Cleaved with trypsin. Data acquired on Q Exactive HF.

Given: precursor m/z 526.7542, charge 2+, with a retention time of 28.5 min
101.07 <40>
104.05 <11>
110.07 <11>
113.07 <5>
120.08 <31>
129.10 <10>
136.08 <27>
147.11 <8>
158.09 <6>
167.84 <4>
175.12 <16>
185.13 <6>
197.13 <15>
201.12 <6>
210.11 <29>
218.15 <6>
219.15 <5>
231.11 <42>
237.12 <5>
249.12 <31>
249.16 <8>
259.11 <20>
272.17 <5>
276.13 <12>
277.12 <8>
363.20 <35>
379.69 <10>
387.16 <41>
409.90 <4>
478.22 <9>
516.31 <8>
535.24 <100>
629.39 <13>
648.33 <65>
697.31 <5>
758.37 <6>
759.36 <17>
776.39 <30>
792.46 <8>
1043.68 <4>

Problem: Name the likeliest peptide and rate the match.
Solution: EFQLGDSTR (firm)

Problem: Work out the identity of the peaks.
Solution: Imm-Q (101.07), Imm-F (120.08), y1-NH3 (158.09), y1 (175.12), a2 (249.12), b2-H2O (259.11), int. FQ (276.13), b2 (277.12), y3 (363.20), y7-H2O 2+ (379.69), b3-H2O (387.16), y4 (478.22), y5 (535.24), y6 (648.33), y7-H2O (758.37), y7-NH3 (759.36), y7 (776.39)

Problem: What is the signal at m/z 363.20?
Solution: m/z: 363.20 | Ion: y3 | Description: the last 3 residues (STR), charge 1+